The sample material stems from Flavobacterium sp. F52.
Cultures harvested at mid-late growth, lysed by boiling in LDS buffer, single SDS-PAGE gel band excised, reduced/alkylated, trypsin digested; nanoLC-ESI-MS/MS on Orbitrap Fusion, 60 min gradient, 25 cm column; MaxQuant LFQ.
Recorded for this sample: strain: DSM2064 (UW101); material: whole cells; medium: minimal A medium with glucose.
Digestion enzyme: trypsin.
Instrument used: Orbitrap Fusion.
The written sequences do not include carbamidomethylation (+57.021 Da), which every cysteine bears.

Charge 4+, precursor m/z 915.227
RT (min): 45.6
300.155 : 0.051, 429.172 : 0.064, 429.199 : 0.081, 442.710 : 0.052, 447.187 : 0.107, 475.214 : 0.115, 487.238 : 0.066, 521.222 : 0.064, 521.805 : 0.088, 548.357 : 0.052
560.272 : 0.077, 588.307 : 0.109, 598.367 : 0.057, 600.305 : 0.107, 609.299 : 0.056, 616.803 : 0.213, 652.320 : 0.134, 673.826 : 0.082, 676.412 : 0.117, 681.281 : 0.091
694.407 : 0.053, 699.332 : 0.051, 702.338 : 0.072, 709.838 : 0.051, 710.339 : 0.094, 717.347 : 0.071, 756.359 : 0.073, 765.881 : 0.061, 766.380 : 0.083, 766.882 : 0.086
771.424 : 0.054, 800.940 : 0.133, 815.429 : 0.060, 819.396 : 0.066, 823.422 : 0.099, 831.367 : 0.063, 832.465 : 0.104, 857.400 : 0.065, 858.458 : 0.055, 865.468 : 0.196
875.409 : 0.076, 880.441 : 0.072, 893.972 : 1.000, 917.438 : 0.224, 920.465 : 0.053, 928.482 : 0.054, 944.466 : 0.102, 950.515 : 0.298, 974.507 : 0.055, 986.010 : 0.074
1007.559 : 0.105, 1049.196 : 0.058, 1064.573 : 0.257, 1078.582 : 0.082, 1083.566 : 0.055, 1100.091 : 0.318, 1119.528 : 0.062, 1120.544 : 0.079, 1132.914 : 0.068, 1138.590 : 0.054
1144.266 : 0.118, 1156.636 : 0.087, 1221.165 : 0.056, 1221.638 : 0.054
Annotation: 598.367 is y(5), 832.465 is y(7) +SF, 521.805 is y(9) 2+ +PI, 800.940 is y(14) 2+, 865.468 is y(15) 2+ +E, 893.972 is y(16) 2+ +G, 950.515 is y(17) 2+ +L, 1064.573 is y(19) 2+ +DL, 1100.091 is y(20) 2+ +A, 1156.636 is y(21) 2+ +I, 771.424 is y(21) 3+, 1221.165 is y(22) 2+ +E, 1144.266 is y(31) 3+, 702.338 is b(6), 815.429 is b(7) +I, 944.466 is b(8) +E, 300.155 is internal IAD, 429.199 is internal EIAD, 521.222 is internal YDIE, 717.347 is internal PVYDIE
Putative peptide: NIPVYDIETTAEIADLLGETNSQKPISFLNVPR
Estimated probability: 0.90
Modified residues: none; Chemical formula: C163H261N41O54; Monoisotopic mass: 3656.8938 Da; Share of listed intensity explained: 48%; Precursor neutral mass: 3656.879 Da